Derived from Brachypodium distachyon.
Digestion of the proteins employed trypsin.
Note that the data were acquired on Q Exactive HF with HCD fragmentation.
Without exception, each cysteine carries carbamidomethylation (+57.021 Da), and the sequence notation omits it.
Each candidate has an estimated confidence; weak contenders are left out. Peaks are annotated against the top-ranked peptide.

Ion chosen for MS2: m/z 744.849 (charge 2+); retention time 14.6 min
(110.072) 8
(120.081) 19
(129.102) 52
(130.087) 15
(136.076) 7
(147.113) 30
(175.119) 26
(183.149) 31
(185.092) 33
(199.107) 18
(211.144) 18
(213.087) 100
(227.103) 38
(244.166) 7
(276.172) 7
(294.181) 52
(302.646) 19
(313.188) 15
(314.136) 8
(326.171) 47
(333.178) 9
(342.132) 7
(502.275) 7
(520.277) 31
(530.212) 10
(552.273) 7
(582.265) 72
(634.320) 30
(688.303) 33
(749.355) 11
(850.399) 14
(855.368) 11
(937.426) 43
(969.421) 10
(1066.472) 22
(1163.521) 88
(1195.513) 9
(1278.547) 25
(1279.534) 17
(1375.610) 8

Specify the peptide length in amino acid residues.
13 amino acid residues.

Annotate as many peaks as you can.
mz,ion
147.113,y1 +K
294.181,y2 +F
520.277,y4 +PE
634.320,y5 +N
749.355,y6 +D
850.399,y7 +T
937.426,y8 +S
1163.521,y10 +PE
582.265,y10^2+
1278.547,y11 +D
1375.610,y12 +P
688.303,y12^2+
211.144,b2 +IP
326.171,b3 +D
552.273,b5 +PE
855.368,b8 +STD
969.421,b9 +N
1066.472,b10 +P
1195.513,b11 +E
129.102,y1-18
130.087,y1-17
276.172,y2-18
183.149,a2
185.092,int. PD-28
199.107,int. PE-28
213.087,int. PD
227.103,int. PE
314.136,int. PES
342.132,int. DPE
530.212,int. PESTD
120.081,Imm-F

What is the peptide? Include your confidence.
IPDPESTDNPEFK
Probability: 0.99